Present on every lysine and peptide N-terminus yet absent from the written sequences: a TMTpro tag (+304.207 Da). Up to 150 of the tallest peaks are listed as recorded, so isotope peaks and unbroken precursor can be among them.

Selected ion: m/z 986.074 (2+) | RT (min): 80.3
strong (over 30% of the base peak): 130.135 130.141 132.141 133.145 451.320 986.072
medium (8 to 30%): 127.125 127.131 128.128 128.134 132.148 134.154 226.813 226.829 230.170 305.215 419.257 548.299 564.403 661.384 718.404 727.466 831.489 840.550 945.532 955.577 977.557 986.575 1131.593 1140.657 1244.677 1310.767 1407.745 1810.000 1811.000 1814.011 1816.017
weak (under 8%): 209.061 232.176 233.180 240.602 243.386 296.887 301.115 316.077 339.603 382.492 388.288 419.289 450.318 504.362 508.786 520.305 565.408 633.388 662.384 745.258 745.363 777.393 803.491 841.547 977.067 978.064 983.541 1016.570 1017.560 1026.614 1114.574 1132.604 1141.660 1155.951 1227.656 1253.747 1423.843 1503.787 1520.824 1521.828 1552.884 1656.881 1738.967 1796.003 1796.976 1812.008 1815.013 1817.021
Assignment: NELGINADLYLK
Confidence in the match: 99%
Competing matches: nothing close
Modified residues: only the fixed ones | Theoretical neutral mass: 1970.1334 Da | Matched intensity: 79% | Backbone bonds with an ion: 11 of 11 | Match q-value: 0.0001 | From protein: Pyruvate dehydrogenase E1 component (ace, Q6MQR6) | Protein's organism: Bdellovibrio bacteriovorus | Precursor neutral mass: 1970.133 Da
Fragment ions: 451.320 = y1 | 564.403 = y2 | 727.466 = y3 | 840.550 = y4 | 955.577 = y5 | 1026.614 = y6 | 1140.657 = y7 | 1253.747 = y8 | 1310.767 = y9 | 1423.843 = y10 | 1552.884 = y11 | 419.257 = b1 | 548.299 = b2 | 661.384 = b3 | 718.404 = b4 | 831.489 = b5 | 945.532 = b6 | 1016.570 = b7 | 1131.593 = b8 | 1244.677 = b9 | 1407.745 = b10 | 1520.824 = b11 | 1114.574 = b8-17 | 1227.656 = b9-17 | 1503.787 = b11-17 | 520.305 = a2 | 633.388 = a3 | 803.491 = a5 | 977.067 = prec-18^2 | 977.557 = prec-17^2 | 986.072 = prec^2 | 301.115 = int(NAD) | 305.215 = intact tag | 127.125 = reporter ion | 127.131 = reporter ion | 128.128 = reporter ion | 128.134 = reporter ion | 130.135 = reporter ion | 130.141 = reporter ion | 132.141 = reporter ion | 132.148 = reporter ion | 133.145 = reporter ion | 134.154 = reporter ion | 565.408 = y2 M+1 | 662.384 = b3 M+1 | 841.547 = y4 M+1 | 978.064 = prec-17^2 M+1 | 986.575 = prec^2 M+1 | 1132.604 = b8 M+1 | 1141.660 = y7 M+1 | 1521.828 = b11 M+1

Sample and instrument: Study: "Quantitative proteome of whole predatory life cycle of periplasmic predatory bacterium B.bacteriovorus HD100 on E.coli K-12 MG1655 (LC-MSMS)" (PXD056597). Sample source (organism): Bdellovibrio bacteriovorus HD100. Proteins were proteolysed with trypsin. The instrument in this experiment was Orbitrap Fusion Lumos.